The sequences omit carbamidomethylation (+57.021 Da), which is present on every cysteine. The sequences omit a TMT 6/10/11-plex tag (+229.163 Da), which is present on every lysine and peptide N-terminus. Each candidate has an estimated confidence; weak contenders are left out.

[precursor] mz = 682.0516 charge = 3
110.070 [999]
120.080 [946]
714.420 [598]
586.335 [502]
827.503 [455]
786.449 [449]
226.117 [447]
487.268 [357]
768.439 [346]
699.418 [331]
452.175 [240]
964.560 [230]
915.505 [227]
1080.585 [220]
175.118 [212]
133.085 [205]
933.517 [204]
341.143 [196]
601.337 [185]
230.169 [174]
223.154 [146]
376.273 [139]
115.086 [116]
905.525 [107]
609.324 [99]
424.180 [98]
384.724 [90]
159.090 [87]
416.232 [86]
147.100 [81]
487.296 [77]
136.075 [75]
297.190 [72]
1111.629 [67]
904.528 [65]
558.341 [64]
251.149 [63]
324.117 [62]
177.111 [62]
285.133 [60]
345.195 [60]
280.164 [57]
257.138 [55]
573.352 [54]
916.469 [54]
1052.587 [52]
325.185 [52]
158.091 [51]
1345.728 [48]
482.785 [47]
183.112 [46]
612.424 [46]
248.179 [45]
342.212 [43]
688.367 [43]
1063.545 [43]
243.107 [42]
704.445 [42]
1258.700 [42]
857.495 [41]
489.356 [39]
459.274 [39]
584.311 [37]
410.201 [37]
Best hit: DAAVLSFFHILNGAALR
Certainty: 0.99
Runners-up: none
Modified residues: only the fixed ones
Chemical formula: C92[13C]4H151N24[15N]O24
Precursor error: -6.8 ppm
Intensity explained: 75%
Backbone bonds with an ion: 13 of 16
Matched peaks:
Imm-H	110.07
Imm-F	120.08
y1-NH3	158.09
y1	175.12
int. HI-CO	223.15
tag ion	230.17
int. NGA	243.11
int. HI	251.15
int. FH-CO	257.14
int. FH	285.13
y3-NH3	342.21
b1	345.20
b2	416.23
a3	459.27
y9^2	482.79
b3	487.27
y5	487.30
a4	558.34
y6-NH3	584.31
b4	586.34
y6	601.34
b9^2	609.32
b5	699.42
y7	714.42
b6-H2O	768.44
b6	786.45
y8	827.50
a7	905.53
b7-H2O	915.51
b7	933.52
y9	964.56
a8	1052.59
b8	1080.59
y10	1111.63
y11	1258.70
y12	1345.73

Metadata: For digestion, trypsin was used. MS2 fragmentation method: HCD.